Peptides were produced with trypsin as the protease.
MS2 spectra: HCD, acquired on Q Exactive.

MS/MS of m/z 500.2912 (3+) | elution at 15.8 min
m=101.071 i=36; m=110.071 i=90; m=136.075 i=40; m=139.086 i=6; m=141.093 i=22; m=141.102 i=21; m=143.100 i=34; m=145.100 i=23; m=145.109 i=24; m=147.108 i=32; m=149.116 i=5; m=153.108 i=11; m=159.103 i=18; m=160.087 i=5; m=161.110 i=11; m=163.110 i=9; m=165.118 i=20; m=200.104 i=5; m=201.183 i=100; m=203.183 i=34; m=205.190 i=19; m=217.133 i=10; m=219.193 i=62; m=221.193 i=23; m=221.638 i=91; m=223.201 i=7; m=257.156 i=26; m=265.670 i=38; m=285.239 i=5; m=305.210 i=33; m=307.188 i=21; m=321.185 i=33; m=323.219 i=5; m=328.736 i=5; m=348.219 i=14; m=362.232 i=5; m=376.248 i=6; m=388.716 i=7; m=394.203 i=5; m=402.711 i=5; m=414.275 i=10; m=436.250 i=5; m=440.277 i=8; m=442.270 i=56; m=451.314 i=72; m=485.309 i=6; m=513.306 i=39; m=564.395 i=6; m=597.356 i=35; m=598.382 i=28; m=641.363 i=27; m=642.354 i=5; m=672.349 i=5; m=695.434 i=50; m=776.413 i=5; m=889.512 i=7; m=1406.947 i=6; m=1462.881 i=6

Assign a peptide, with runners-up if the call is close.
(itraq8)-HAQYPFK(itraq8) 95%

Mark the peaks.
immonium Q: 101.071
immonium H: 110.071
immonium Y: 136.075
internal AQ: 200.104
b1^2: 221.638
b2^2: 257.156
tag ion: 305.210
b3^2: 321.185
y3^2: 348.219
b4-17^2: 394.203
b4^2: 402.711
a1: 414.275
b1: 442.270
y1: 451.314
a2: 485.309
b2: 513.306
y2: 598.382
b3: 641.363
y3: 695.434

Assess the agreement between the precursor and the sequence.
-2.4 ppm, based on a calculated m/z of 500.2924.

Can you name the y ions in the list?
y1, y2 and y3.